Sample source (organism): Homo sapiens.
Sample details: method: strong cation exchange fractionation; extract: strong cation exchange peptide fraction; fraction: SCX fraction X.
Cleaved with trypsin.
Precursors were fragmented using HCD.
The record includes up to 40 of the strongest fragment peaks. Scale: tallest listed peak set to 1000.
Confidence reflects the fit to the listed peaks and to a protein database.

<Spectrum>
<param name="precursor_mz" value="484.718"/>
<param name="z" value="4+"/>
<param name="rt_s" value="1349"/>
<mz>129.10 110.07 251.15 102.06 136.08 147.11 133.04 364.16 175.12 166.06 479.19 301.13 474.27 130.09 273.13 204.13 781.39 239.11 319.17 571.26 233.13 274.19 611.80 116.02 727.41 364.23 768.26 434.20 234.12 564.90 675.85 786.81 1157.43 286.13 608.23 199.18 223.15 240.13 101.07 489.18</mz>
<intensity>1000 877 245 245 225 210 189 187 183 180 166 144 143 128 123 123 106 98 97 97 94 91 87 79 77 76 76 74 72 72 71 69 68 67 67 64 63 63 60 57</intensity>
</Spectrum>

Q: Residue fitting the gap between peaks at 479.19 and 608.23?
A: The spacing comes out at 129.04. That corresponds to glutamate (E), residue mass 129.04.

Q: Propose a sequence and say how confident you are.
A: IIHTGEKPYEC(cam)EDC(cam)GK [almost certain]

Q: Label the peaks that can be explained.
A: 147.11 = y1 +K; 204.13 = y2 +G; 364.16 = y3 +C(cam); 479.19 = y4 +D; 608.23 = y5 +E; 768.26 = y6 +C(cam); 1157.43 = y9 +PYE; 786.81 = y13++; 364.23 = b3 +IIH; 129.10 = y1-H2O; 130.09 = y1-NH3; 199.18 = a2; 102.06 = Imm-E; 110.07 = Imm-H; 133.04 = Imm-C(cam); 136.08 = Imm-Y

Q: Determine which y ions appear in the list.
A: y1, y2, y3, y4, y5, y6, y9 and y13.

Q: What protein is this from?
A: Zinc finger protein 66 (ZNF66, Q6ZN08), residues 445 to 460.